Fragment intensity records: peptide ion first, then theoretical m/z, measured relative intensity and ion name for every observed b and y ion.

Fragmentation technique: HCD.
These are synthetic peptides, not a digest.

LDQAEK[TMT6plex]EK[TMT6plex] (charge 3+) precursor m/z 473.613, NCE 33
229.118	12	b2
357.177	8	b3
376.276	16	y1
428.214	2	b4
431.792	40	y3++
496.313	63	y4++
505.318	20	y2
531.832	100	y5++
557.257	1	b5
595.861	56	y6++
653.374	60	y7++

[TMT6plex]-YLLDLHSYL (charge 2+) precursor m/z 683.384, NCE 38
132.102	1	y1
295.165	2	y2
393.234	10	b1
492.789	14	b6++
506.318	12	b2
519.256	3	y4
536.305	12	b7++
617.837	3	b8++
619.402	8	b3
632.340	2	y5
734.429	100	b4
847.513	52	b5
984.572	1	b6

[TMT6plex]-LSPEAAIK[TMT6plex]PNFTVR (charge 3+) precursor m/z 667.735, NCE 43
175.119	92	y1
274.187	12	y2
343.254	100	b1
375.235	8	y3
430.286	87	b2
522.303	9	y4
545.832	9	y7++
602.374	5	y8++
634.903	32	b8++
636.346	5	y5
637.893	5	y9++
656.382	39	b4
673.411	10	y10++
727.419	34	b5
733.399	69	y6
737.933	3	y11++
740.450	6	b10++
786.459	19	y12++
798.456	34	b6
813.985	2	b11++
829.975	13	y13++
864.508	2	b12++
911.540	14	b7
914.043	4	b13++
1090.657	9	y7
1203.741	6	y8
1274.778	6	y9
1345.815	5	y10
1474.858	2	y11
1571.911	4	y12
1658.943	2	y13